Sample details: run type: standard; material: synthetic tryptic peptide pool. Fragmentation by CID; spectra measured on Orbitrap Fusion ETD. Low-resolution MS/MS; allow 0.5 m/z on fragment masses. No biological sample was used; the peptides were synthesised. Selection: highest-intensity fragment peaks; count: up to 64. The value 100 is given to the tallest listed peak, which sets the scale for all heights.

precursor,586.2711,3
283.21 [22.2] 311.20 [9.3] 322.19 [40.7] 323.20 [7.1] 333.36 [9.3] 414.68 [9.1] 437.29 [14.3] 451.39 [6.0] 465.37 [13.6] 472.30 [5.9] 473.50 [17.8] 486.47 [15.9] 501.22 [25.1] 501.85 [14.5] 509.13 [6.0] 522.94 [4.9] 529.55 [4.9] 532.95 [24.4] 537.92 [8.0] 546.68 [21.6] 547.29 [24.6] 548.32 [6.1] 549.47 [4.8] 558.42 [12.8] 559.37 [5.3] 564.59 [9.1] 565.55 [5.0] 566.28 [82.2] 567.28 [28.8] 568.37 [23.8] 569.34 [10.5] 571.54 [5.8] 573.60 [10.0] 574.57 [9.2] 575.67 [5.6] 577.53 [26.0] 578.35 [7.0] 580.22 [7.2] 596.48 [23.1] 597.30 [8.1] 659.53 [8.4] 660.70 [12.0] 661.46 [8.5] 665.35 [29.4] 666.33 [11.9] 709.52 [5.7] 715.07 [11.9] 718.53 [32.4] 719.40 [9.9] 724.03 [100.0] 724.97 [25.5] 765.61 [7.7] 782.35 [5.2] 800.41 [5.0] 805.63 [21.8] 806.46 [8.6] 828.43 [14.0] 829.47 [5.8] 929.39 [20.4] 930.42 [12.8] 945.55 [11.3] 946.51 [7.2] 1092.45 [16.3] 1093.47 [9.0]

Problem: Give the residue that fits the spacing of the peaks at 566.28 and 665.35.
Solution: Delta = 99.07; match: valine (V) (residue mass 99.07).

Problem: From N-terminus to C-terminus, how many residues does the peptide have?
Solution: Length: 13 residues.

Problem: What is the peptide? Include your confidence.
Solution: FYERFGEYVEDFR (99%)

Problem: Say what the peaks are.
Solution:
- 322.19: y(2)
- 437.29: y(3)
- 566.28: y(4)
- 665.35: y(5)
- 333.36: y(5) 2+
- 828.43: y(6)
- 414.68: y(6) 2+
- 659.53: y(10) 2+
- 724.03: y(11) 2+
- 805.63: y(12) 2+
- 311.20: b(2)
- 800.41: b(6)
- 929.39: b(7)
- 465.37: b(7) 2+
- 1092.45: b(8)
- 546.68: b(8) 2+
- 596.48: b(9) 2+
- 660.70: b(10) 2+
- 718.53: b(11) 2+
- 782.35: b(6)-H2O
- 709.52: b(11)-H2O 2+
- 283.21: a(2)
- 567.28: y(4) isotope
- 666.33: y(5) isotope
- 829.47: y(6) isotope
- 930.42: b(7) isotope
- 1093.47: b(8) isotope

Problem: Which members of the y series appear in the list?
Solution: y2, y3, y4, y5, y6, y10, y11 and y12.